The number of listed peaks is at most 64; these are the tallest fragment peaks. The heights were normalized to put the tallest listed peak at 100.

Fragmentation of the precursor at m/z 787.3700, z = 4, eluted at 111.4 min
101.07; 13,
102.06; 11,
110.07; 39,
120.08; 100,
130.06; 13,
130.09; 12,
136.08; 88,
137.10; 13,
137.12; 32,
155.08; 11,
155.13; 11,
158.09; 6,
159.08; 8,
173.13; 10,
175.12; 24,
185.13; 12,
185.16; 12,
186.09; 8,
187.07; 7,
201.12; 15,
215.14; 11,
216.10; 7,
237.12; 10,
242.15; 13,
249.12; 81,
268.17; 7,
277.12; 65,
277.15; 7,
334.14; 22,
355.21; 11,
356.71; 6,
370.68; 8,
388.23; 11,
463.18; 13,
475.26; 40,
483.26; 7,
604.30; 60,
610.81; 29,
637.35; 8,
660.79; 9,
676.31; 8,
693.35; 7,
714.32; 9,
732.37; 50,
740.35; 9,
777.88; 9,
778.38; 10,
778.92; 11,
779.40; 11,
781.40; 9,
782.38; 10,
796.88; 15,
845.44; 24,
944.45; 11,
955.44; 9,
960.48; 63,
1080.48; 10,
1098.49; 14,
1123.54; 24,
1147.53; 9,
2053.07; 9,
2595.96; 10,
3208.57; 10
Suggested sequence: FEGEPATHTQPGVQLQSN[Deamidated]TYDLQESNVR
Probability: 55%
Also possible: FEGEPATHTQPGVQLQ[Deamidated]SNTYDLQESNVR, 30%; FEGEPATHTQPGVQLQSNTYDLQESNVR with an M+1 precursor, 10%
From protein: Septin-6 (SEPTIN6, Q14141) | Location: 67-94 | Organism: Homo sapiens | Neutral mass: 3145.451 Da
Interpreted peaks, taking the likeliest candidate: Q immonium (101.07), E immonium (102.06), H immonium (110.07), F immonium (120.08), Y immonium (136.08), int(PG) (155.08), y1-NH3+ (158.09), int(EG-CO) (159.08), y1+ (175.12), int(EG) (187.07), int(QS) (216.10), int(QL) (242.15), a2+ (249.12), b2+ (277.12), b3+ (334.14), y3+ (388.23), b4+ (463.18), y4+ (475.26), y5+ (604.30), b13++ (676.31), y6+ (732.37), b14++ (740.35), b15++ (796.88), y7+ (845.44), y8+ (960.48), b10-H2O+ (1080.48), b10+ (1098.49), y9+ (1123.54)

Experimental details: Sample species: Homo sapiens. Sample conditions: material: formalin-fixed paraffin-embedded tumor tissue; clinical group: diffuse large B-cell lymphoma; mixed: patient tumor and super-SILAC cell line standard; extract: tryptic peptides, strong anion exchange fractionation. Protein digestion was performed with trypsin. Spectra were acquired by HCD fragmentation.